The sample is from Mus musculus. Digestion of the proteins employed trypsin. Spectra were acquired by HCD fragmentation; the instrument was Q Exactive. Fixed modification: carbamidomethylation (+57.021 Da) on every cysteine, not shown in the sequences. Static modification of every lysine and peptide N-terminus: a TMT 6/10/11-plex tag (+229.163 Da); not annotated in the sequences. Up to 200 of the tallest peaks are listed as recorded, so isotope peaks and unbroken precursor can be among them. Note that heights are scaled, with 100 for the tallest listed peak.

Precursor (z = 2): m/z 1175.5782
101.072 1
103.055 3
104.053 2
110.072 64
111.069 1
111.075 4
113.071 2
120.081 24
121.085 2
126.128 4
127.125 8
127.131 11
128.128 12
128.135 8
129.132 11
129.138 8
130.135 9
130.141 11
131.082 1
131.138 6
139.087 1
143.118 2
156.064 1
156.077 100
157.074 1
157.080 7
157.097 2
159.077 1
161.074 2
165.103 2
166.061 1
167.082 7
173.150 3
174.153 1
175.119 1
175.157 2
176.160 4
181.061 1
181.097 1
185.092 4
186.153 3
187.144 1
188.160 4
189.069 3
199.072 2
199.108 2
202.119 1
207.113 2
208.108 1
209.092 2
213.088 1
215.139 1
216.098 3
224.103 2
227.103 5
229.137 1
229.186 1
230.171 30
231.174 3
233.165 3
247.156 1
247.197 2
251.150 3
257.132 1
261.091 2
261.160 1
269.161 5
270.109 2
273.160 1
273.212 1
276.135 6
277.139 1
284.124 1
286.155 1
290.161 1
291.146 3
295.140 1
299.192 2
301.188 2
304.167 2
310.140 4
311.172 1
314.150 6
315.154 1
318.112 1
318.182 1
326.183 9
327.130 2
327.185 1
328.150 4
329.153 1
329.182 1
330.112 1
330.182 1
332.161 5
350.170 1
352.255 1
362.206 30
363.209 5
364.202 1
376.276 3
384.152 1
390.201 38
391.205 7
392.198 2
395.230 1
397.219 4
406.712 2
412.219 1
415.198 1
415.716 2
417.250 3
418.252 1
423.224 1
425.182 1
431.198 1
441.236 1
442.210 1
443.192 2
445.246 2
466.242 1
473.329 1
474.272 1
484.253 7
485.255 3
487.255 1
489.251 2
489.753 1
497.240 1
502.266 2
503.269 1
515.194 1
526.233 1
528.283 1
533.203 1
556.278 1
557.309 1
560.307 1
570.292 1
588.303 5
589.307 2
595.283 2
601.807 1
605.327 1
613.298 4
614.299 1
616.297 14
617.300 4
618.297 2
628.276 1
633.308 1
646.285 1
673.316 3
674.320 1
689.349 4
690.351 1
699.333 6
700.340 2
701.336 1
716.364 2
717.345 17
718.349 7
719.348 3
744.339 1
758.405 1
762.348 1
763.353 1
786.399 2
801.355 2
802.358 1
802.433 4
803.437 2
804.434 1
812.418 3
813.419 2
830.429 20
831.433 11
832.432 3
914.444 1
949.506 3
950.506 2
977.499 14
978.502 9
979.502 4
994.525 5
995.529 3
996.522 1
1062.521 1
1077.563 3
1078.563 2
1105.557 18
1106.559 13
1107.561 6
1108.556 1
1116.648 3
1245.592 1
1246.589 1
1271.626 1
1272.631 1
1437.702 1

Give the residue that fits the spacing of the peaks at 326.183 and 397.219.
The residue matching the gap of 71.036 is alanine (A), residue mass 71.037.

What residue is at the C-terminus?
H = histidine.

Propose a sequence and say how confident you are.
{"CPETLFQPSFIGMESAGIH": 0.99}

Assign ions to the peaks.
156.077: y1, 110.072: immonium H, 390.201: b1, 230.171: whole tag, 362.206: a1, 120.081: immonium F, 830.429: b5, 1105.557: b7, 717.345: b4, 977.499: b6, 616.297: b3, 1106.559: b7 13C, 128.128: reporter, 127.131: reporter, 831.433: b5 13C, 130.141: reporter, 129.132: reporter, 326.183: y3, 978.502: b6 13C, 130.135: reporter, 129.138: reporter, 128.135: reporter, 127.125: reporter, 484.253: y5, 157.080: y1 13C, 718.349: b4 13C, 167.082: internal PS-18, 391.205: b1 13C, 131.138: reporter, 314.150: internal PSF-18, 276.135: internal FQ, 1107.561: b7 13C2, 699.333: b4-18, 588.303: a3, 269.161: y2, 363.209: a1 13C, 332.161: internal PSF, 227.103: internal PE, 802.433: a5, 328.150: internal PET, 397.219: y4, 111.075: immonium H 13C, 185.092: internal PS, 613.298: y6, 126.128: reporter, 310.140: internal PET-18, 689.349: a4, 617.300: b3 13C, 979.502: b6 13C2, 812.418: b5-18, 832.432: b5 13C2, 216.098: internal SAG, 233.165: internal LF-28, 251.150: y2-18, 231.174: whole tag 13C, 1077.563: a7, 949.506: a6, 719.348: b4 13C2, 189.069: internal GM, 485.255: y5 13C, 199.108: internal PE-28, 801.355: y8, 157.097: internal PS-28, 589.307: a3 13C, 209.092: internal PE-18, 950.506: a6 13C, 1078.563: a7 13C, 716.364: internal PETLFQ, 502.266: internal PSFIG, 121.085: immonium F 13C, 803.437: a5 13C, 104.053: immonium M, 161.074: internal GM-28, 261.091: internal ME, 445.246: internal PSFI, 813.419: b5-18 13C, 700.340: b4-18 13C, 595.283: y6-18, 802.358: y8 13C, 101.072: immonium Q, 614.299: y6 13C, 318.182: internal FIG, 261.160: internal LF, 327.185: y3 13C, 159.077: internal SA, 1108.556: b7 13C3, 315.154: internal PSF-18 13C, 466.242: y5-18, 441.236: internal PETL, 187.144: internal TL-28, 431.198: internal IGME, 744.339: y7, 131.082: internal SA-28, 318.112: internal GME, 487.255: b2, 1246.589: y12 13C, 215.139: internal TL, 690.351: a4 13C, 329.153: internal PET 13C, 1245.592: y12, 1271.626: b9-18, 503.269: internal PSFIG 13C, 329.182: internal SAGI, 914.444: y9, 633.308: internal PSFIGM, 1272.631: b9-18 13C, 277.139: internal FQ 13C, 804.434: a5 13C2

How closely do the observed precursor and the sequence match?
The theoretical m/z is 1175.5741, which gives an error of +3.5 ppm.

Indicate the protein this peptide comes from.
Actin, alpha skeletal muscle (Acta1, P68134), residues 259 to 277; it is shared, with other genes numbering 4.

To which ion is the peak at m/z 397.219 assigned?
The peak at m/z 397.219 comes from y4, that is, the last 4 residues (AGIH), charge 1+.